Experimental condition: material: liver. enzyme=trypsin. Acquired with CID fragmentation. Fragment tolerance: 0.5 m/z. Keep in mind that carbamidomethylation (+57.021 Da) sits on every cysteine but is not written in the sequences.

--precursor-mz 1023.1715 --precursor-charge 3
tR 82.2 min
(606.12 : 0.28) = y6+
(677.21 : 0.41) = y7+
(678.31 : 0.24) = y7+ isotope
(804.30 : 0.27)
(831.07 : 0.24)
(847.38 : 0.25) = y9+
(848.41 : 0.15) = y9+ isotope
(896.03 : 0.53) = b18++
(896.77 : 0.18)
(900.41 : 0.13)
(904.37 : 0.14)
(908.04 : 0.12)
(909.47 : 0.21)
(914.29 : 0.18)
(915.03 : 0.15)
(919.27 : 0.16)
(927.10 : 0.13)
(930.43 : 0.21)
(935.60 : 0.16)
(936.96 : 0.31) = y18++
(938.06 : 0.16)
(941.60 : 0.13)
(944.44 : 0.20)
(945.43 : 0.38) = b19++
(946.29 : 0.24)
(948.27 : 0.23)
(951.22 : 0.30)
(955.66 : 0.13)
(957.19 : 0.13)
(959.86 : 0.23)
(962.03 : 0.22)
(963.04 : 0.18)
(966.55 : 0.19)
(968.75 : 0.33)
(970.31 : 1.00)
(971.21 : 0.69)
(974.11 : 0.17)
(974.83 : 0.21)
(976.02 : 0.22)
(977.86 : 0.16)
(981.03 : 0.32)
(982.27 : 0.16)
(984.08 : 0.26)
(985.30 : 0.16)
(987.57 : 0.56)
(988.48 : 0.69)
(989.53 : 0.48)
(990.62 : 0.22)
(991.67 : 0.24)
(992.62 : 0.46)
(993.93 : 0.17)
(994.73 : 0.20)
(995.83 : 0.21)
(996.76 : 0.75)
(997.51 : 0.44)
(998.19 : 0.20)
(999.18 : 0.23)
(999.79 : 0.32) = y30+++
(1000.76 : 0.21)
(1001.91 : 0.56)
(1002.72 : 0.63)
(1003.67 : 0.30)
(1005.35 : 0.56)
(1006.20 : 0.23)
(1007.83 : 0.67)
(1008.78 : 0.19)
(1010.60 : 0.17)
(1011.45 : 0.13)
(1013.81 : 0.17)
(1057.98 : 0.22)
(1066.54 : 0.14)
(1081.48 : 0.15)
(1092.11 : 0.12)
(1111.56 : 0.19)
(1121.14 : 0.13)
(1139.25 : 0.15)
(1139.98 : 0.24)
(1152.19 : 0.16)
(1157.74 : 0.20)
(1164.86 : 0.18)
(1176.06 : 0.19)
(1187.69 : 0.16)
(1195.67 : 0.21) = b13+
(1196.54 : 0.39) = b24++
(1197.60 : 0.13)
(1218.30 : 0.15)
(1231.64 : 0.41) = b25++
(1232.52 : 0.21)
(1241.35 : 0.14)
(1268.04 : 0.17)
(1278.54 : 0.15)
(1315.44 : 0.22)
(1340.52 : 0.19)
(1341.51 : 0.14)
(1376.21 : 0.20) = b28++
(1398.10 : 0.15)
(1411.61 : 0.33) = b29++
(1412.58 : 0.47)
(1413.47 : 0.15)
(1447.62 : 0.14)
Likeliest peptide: AAELGAELGAQAISHLEEVSDEGIAAM(ox)AAAR
Match confidence: 0.99
Mods: oxidation on M27
Elemental formula: C128H211N37O48S
Precursor error: -0.0 ppm
Explained intensity: 17%
Backbone bonds with an ion: 9 of 30
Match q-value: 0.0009
Order not shown by the fragments: A2-I13, S14-E18, S20-E22, G23-I24, A26-A28, A30-R31